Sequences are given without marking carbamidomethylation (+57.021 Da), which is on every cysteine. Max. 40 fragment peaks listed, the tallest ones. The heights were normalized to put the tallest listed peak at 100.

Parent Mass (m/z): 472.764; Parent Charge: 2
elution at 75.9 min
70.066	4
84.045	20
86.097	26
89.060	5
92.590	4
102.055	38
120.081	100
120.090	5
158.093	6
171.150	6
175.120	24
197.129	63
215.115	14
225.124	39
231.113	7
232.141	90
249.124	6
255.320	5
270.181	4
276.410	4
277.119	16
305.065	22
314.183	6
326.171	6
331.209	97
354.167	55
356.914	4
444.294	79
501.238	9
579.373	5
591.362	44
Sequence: (pyro)-QLEFLVGR
Confidence in the match: 99%
Modified residues: cyclisation to pyroglutamate on the N-terminus
Monoisotopic mass: 943.5127 Da
Share of listed intensity explained: 91%
Bond coverage: 6 of 7
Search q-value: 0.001
Order taken from the database: Q1-L2
What each peak is: a1 (84.05), L/I immonium (86.10), E immonium (102.06), F immonium (120.08), y1-NH3 (158.09), y1 (175.12), a2 (197.13), y2-NH3 (215.12), b2 (225.12), y2 (232.14), int(EF-CO) (249.12), int(LVG) (270.18), int(EF) (277.12), y3-NH3 (314.18), a3 (326.17), y3 (331.21), b3 (354.17), y4 (444.29), b4 (501.24), y5 (591.36)

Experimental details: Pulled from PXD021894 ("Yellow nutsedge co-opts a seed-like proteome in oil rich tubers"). The protein sample was treated with trypsin for digestion. MS2 spectra: HCD, acquired on Q Exactive HF.